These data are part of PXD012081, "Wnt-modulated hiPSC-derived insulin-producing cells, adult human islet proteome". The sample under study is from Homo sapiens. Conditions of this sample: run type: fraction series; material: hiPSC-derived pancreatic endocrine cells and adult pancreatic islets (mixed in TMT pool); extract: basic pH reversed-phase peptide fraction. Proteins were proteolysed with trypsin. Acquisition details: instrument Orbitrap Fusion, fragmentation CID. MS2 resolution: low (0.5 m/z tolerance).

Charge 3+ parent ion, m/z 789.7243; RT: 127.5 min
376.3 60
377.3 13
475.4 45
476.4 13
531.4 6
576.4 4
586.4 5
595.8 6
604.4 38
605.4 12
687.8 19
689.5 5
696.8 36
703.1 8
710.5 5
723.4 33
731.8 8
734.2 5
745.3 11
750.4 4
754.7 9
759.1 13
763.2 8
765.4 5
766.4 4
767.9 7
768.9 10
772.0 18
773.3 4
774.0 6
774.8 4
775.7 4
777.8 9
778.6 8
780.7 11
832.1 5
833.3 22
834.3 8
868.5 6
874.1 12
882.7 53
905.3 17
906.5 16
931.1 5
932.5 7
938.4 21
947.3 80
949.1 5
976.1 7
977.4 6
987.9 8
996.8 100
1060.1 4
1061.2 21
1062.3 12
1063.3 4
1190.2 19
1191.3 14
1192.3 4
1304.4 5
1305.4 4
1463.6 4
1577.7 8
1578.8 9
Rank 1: [TMT6plex]-TC[Carbamidomethyl]NEVDLENSADWEVK[TMT6plex]
Probability correct: 99%
Modified residues: a TMT 6/10/11-plex tag on the N-terminus, carbamidomethylation on C2 and a TMT 6/10/11-plex tag on K16 | Chemical formula: C95[13C]8H161N23[15N]2O36S | Calculated mass: 2366.1466 Da | Bond coverage: 11 of 15 | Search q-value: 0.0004 | Protein's organism: Homo sapiens
Labelled peaks: y1 376.3, y1 M+1 377.3, y2 475.4, y2 M+1 476.4, y3-H2O 586.4, b8^2+ 595.8, y3 604.4, y3 M+1 605.4, b10^2+ 696.8, y10^2+ 710.5, b11^2+ 731.8, b4 734.2, y11-H2O^2+ 759.1, y11^2+ 767.9, y4-NH3 773.3, b5 833.3, b5 M+1 834.3, b13^2+ 882.7, y5 905.3, b14^2+ 947.3, b15^2+ 996.8, b9 1304.4, b9 M+1 1305.4, b12 1577.7, b12 M+1 1578.8